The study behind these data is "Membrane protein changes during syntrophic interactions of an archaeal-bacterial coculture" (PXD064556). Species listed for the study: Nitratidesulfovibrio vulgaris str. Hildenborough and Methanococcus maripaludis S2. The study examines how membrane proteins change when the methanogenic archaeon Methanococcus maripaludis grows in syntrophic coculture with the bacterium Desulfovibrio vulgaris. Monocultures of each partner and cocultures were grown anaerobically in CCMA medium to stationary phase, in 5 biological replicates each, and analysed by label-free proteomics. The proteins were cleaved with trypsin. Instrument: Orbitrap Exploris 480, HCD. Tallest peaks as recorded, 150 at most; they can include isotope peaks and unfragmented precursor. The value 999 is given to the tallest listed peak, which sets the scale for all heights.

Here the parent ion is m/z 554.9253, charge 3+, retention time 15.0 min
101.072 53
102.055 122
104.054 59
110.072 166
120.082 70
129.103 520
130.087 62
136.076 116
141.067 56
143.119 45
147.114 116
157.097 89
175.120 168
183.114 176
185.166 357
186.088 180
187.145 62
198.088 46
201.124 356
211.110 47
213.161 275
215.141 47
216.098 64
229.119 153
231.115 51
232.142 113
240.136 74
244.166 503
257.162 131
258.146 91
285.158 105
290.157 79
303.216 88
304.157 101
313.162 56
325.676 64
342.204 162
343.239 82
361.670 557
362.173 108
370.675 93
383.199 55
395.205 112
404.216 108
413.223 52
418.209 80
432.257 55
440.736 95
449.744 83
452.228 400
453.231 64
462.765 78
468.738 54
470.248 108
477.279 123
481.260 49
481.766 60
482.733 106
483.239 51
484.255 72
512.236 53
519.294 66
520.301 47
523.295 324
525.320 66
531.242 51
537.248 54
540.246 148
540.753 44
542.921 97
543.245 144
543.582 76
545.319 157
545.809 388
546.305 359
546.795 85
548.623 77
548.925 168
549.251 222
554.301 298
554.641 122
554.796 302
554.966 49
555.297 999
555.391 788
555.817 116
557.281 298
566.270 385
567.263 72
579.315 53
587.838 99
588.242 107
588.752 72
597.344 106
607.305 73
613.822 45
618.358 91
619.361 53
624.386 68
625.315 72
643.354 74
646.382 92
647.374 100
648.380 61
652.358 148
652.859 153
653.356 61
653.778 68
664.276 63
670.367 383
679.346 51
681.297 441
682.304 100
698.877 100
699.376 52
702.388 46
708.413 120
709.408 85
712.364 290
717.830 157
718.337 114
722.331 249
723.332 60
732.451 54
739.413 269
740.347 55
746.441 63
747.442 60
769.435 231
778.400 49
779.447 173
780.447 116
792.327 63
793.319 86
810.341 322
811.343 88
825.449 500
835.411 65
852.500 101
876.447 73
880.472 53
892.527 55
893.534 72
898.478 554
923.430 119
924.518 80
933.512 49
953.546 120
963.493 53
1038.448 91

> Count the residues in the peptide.
14 amino acid residues.

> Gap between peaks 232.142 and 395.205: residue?
The observed gap, 163.063, agrees with the residue mass of tyrosine (Y), 163.063.

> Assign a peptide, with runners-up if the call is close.
EVKMHDLEDNGYGR
Match probability: 0.99

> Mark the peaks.
y1 = 175.120, y2 = 232.142, y3 = 395.205, y4 = 452.228, y5 = 566.270, y6 = 681.297, y7 = 810.341, y8 = 923.430, y9 = 1038.448, y11 2+ = 653.778, y12 2+ = 717.830, b2 = 229.119, b5 = 625.315, b5 2+ = 313.162, b6 = 740.347, b6 2+ = 370.675, b9 2+ = 549.251, y6-NH3 = 664.276, y7-H2O = 792.327, y7-NH3 = 793.319, b2-H2O = 211.110, b4-H2O = 470.248, b5-H2O = 607.305, b5-H2O 2+ = 304.157, b6-H2O = 722.331, b6-H2O 2+ = 361.670, b7-H2O = 835.411, b7-H2O 2+ = 418.209, b8-H2O 2+ = 482.733, b9-H2O 2+ = 540.246, a1 = 102.055, a2 = 201.124, prec-H2O 3+ = 548.925, imm. M = 104.054, imm. H = 110.072, imm. Y = 136.076, b6-H2O 2+ iso1 = 362.173, y4 iso1 = 453.231, b8-H2O 2+ iso1 = 483.239, y6 iso1 = 682.304, y12 2+ iso1 = 718.337, b6-H2O iso1 = 723.332, y7 iso1 = 811.343
Probable co-eluting peptide: LVEVLSSHAR (2+), giving b2 = 213.161, b3 = 342.204, y5 = 557.281, y6 = 670.367, y7 = 769.435, y8 = 898.478